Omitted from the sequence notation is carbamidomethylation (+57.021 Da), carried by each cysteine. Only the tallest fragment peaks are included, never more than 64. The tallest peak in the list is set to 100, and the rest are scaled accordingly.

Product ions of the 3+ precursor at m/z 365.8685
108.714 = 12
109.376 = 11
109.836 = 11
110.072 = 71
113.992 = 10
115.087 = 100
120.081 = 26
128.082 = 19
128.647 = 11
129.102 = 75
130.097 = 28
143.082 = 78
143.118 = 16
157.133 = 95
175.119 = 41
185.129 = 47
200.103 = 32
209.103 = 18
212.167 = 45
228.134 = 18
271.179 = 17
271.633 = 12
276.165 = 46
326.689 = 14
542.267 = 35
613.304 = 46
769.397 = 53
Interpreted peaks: 175.119 [y1], 276.165 [y2], 542.267 [y4], 271.633 [y4^2], 613.304 [y5], 769.397 [y7], 185.129 [b2], 157.133 [a2], 115.087 [internal AA-28], 143.082 [internal AA], 200.103 [internal AAG], 209.103 [internal AH], 228.134 [internal AGV], 110.072 [imm(H)]
Suggested sequence: LAAAGVAHETR
Reliability: firm
Other contenders: none in contention
Chemical formula: C46H78N16O15 | Error: +0.4 ppm | Bond coverage: 6 of 10 | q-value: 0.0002 | From protein: Universal stress protein (H16_A3519, Q0K5Z3) | Location: 79-89 | Protein's organism: Cupriavidus necator

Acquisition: Sample origin: Cupriavidus necator H16. Sample conditions: strain: Re2058/pCB113 (derived from H16); material: promoter pull-down eluate from crude protein extract; medium: mineral salts medium with canola oil and urea; treatment: promoter DNA pull-down. Enzymatic digestion was performed using trypsin. Mass spectrometer: Q Exactive HF. Fragment m/z values are singly charged equivalents where a charge could be assigned, and as recorded otherwise.